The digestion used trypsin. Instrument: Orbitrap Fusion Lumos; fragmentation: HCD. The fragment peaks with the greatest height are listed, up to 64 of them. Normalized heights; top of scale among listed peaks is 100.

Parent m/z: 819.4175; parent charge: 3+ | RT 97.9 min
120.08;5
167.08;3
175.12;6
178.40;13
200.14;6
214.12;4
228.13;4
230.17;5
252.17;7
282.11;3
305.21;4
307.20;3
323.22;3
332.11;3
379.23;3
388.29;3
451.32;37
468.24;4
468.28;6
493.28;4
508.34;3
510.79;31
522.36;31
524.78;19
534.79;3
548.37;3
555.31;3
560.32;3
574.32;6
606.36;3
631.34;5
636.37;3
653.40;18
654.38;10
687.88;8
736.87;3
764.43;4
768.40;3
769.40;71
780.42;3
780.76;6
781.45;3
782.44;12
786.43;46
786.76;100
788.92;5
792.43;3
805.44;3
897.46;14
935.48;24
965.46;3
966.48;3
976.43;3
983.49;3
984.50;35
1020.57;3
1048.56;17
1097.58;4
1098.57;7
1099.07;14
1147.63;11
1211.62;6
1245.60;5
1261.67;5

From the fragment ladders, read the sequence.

Neutral precursor mass: 2455.231 Da, from m/z 819.4175 at charge 3+.

Take water plus a proton (19.018) as the start and read the y series from the C-terminus:
y1 451.32: +432.30 = K(+304.21)
y2 522.36: +71.04 = A
y3 653.40: +131.04 = M
y4 782.44: +129.04 = E
y5 897.46: +115.02 = D
y6 984.50: +87.04 = S
y7 1097.58: +113.08 = L/I
y8 1211.62: +114.04 = N
MH+ exceeds the last y ion by 1244.62, corresponding to a gap that this step does not resolve

With a proton (1.007) as the starting point, the b ladder from the N-terminus reads:
b1 468.28: +467.27 = Y with the terminal +304.21
b2 555.31: +87.03 = S
b3 654.38: +99.07 = V
b4 769.40: +115.02 = D
b? 1245.60: +476.20 = a gap that this step does not resolve

These singly charged ions give only part of the sequence: [TMTpro]-YSVD<476.20>NLSDEMAK[TMTpro]. L = Leu or Ile.

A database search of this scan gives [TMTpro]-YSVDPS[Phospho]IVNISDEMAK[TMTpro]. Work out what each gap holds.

Gap 476.20 -> PS[Phospho]IV (476.204)
Calculated mass 2455.220 Da; observed 2455.231 Da.

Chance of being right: 99%
What each peak is: int(NI-CO) (200.14); int(VN) (214.12); int(NI) (228.13); cleaved tag (305.21); int(SDE) (332.11); y1 (451.32); b1 (468.28); y2 (522.36); b2 (555.31); b3-H2O (636.37); y3 (653.40); b3 (654.38); y4-H2O (764.43); b4 (769.40); y4 (782.44); y5 (897.46); b6-H3PO4 (935.48); y6-H2O (966.48); y6 (984.50); b7-H3PO4 (1048.56); y7 (1097.58); b8-H3PO4 (1147.63); y8 (1211.62); b8 (1245.60); b9-H3PO4 (1261.67)